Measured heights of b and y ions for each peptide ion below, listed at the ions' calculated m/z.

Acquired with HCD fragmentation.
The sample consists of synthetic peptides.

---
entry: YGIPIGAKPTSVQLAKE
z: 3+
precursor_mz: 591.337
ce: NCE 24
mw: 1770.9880
ms2:
  - [148.060, 1, "y(1)"]
  - [221.092, 9, "b(2)"]
  - [276.155, 2, "y(2)"]
  - [294.671, 1, "y(5)^2"]
  - [334.176, 8, "b(3)"]
  - [344.205, 1, "y(6)^2"]
  - [347.193, 1, "y(3)"]
  - [431.229, 1, "b(4)"]
  - [460.277, 1, "y(4)"]
  - [486.772, 1, "y(9)^2"]
  - [499.787, 1, "b(10)^2"]
  - [544.313, 1, "b(5)"]
  - [550.819, 1, "y(10)^2"]
  - [586.338, 1, "y(11)^2"]
  - [588.335, 1, "y(5)"]
  - [592.837, 1, "b(12)^2"]
  - [601.334, 1, "b(6)"]
  - [614.848, 8, "y(12)^2"]
  - [656.867, 1, "b(13)^2"]
  - [671.390, 4, "y(13)^2"]
  - [687.404, 1, "y(6)"]
  - [713.409, 1, "b(14)^2"]
  - [719.917, 100, "y(14)^2"]
  - [748.927, 1, "b(15)^2"]
  - [774.436, 1, "y(7)"]
  - [776.459, 2, "y(15)^2"]
  - [800.466, 1, "b(8)"]
  - [804.970, 4, "y(16)^2"]
  - [875.483, 1, "y(8)"]
  - [972.536, 3, "y(9)"]
  - [1100.631, 1, "y(10)"]
  - [1184.667, 1, "b(12)"]
  - [1228.690, 1, "y(12)"]

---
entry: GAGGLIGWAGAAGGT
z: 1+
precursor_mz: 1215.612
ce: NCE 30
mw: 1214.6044
ms2:
  - [129.066, 2, "b(2)"]
  - [177.087, 2, "y(2)"]
  - [186.087, 4, "b(3)"]
  - [234.108, 3, "y(3)"]
  - [243.109, 15, "b(4)"]
  - [305.146, 13, "y(4)"]
  - [356.193, 100, "b(5)"]
  - [376.183, 8, "y(5)"]
  - [433.204, 23, "y(6)"]
  - [469.277, 43, "b(6)"]
  - [504.241, 46, "y(7)"]
  - [526.298, 27, "b(7)"]
  - [690.321, 29, "y(8)"]
  - [712.378, 55, "b(8)"]
  - [747.342, 36, "y(9)"]
  - [783.415, 64, "b(9)"]
  - [840.436, 21, "b(10)"]
  - [860.426, 13, "y(10)"]
  - [911.473, 35, "b(11)"]
  - [982.510, 21, "b(12)"]
  - [1039.532, 11, "b(13)"]
  - [1087.553, 3, "y(13)"]
  - [1096.553, 6, "b(14)"]

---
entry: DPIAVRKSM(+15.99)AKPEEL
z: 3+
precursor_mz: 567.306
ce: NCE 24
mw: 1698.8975
ms2:
  - [132.102, 10, "y(1)"]
  - [213.087, 14, "b(2)"]
  - [261.145, 4, "y(2)"]
  - [326.171, 15, "b(3)"]
  - [390.740, 3, "b(7)^2"]
  - [397.208, 11, "b(4)"]
  - [460.723, 3, "y(8)^2"]
  - [487.240, 7, "y(4)"]
  - [496.277, 3, "b(5)"]
  - [602.821, 7, "y(10)^2"]
  - [607.340, 4, "b(11)^2"]
  - [652.356, 26, "y(11)^2"]
  - [655.866, 7, "b(12)^2"]
  - [686.372, 2, "y(6)"]
  - [687.874, 100, "y(12)^2"]
  - [720.387, 13, "b(13)^2"]
  - [744.416, 39, "y(13)^2"]
  - [784.909, 12, "b(14)^2"]

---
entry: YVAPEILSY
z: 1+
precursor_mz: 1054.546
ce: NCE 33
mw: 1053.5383
ms2:
  - [182.081, 8, "y(1)"]
  - [263.139, 100, "b(2)"]
  - [269.113, 48, "y(2)"]
  - [334.176, 73, "b(3)"]
  - [382.197, 18, "y(3)"]
  - [431.229, 10, "b(4)"]
  - [495.281, 16, "y(4)"]
  - [560.271, 54, "b(5)"]
  - [624.324, 2, "y(5)"]
  - [673.356, 44, "b(6)"]
  - [721.377, 74, "y(6)"]
  - [786.440, 10, "b(7)"]
  - [792.414, 13, "y(7)"]
  - [873.472, 2, "b(8)"]

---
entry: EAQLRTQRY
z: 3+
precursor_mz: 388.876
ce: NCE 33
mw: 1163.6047
ms2:
  - [182.081, 10, "y(1)"]
  - [201.087, 1, "b(2)"]
  - [284.148, 1, "y(4)^2"]
  - [338.182, 8, "y(2)"]
  - [362.198, 58, "y(5)^2"]
  - [418.741, 100, "y(6)^2"]
  - [466.241, 17, "y(3)"]
  - [482.770, 70, "y(7)^2"]
  - [518.288, 31, "y(8)^2"]
  - [567.289, 39, "y(4)"]

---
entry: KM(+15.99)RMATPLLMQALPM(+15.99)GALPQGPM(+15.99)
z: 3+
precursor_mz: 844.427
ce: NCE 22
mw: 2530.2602
ms2:
  - [166.053, 13, "y(1)"]
  - [263.106, 81, "y(2)"]
  - [320.127, 53, "y(3)"]
  - [473.254, 5, "b(8)^2"]
  - [529.796, 12, "b(9)^2"]
  - [545.239, 64, "y(5)"]
  - [595.316, 12, "b(10)^2"]
  - [658.323, 8, "y(6)"]
  - [659.346, 13, "b(11)^2"]
  - [694.864, 26, "b(12)^2"]
  - [735.364, 4, "b(6)"]
  - [751.406, 56, "b(13)^2"]
  - [937.480, 11, "b(17)^2"]
  - [994.022, 100, "b(18)^2"]
  - [1030.470, 30, "y(10)"]
  - [1106.577, 52, "b(20)^2"]
  - [1135.088, 60, "b(21)^2"]
  - [1143.554, 7, "y(11)"]

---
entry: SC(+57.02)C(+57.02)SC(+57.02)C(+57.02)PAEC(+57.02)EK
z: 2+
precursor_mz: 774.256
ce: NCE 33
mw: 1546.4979
ms2:
  - [248.070, 66, "b(2)"]
  - [408.101, 29, "b(3)"]
  - [436.186, 37, "y(3)"]
  - [565.229, 15, "y(4)"]
  - [636.266, 9, "y(5)"]
  - [733.319, 100, "y(6)"]
  - [893.349, 42, "y(7)"]
  - [1053.380, 21, "y(8)"]
  - [1140.412, 60, "y(9)"]
  - [1300.443, 46, "y(10)"]

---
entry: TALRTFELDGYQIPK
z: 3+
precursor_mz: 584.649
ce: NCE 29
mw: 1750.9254
ms2:
  - [147.113, 9, "y(1)"]
  - [173.092, 33, "b(2)"]
  - [244.166, 84, "y(2)"]
  - [272.166, 1, "b(5)^2"]
  - [286.176, 2, "b(3)"]
  - [324.689, 2, "y(5)^2"]
  - [345.700, 4, "b(6)^2"]
  - [353.200, 1, "y(6)^2"]
  - [357.250, 12, "y(3)"]
  - [410.222, 15, "b(7)^2"]
  - [410.714, 8, "y(7)^2"]
  - [442.277, 8, "b(4)"]
  - [466.764, 2, "b(8)^2"]
  - [467.256, 2, "y(8)^2"]
  - [485.308, 12, "y(4)"]
  - [524.277, 4, "b(9)^2"]
  - [543.325, 5, "b(5)"]
  - [552.788, 2, "b(10)^2"]
  - [634.320, 2, "b(11)^2"]
  - [648.372, 15, "y(5)"]
  - [690.393, 22, "b(6)"]
  - [705.393, 48, "y(6)"]
  - [733.886, 6, "y(12)^2"]
  - [754.891, 2, "b(13)^2"]
  - [790.428, 57, "y(13)^2"]
  - [819.436, 100, "b(7)"]
  - [820.420, 99, "y(7)"]
  - [825.946, 13, "y(14)^2"]
  - [932.520, 15, "b(8)"]
  - [933.504, 22, "y(8)"]
  - [1047.547, 6, "b(9)"]
  - [1062.547, 3, "y(9)"]
  - [1104.568, 10, "b(10)"]
  - [1267.632, 3, "b(11)"]
  - [1395.690, 3, "b(12)"]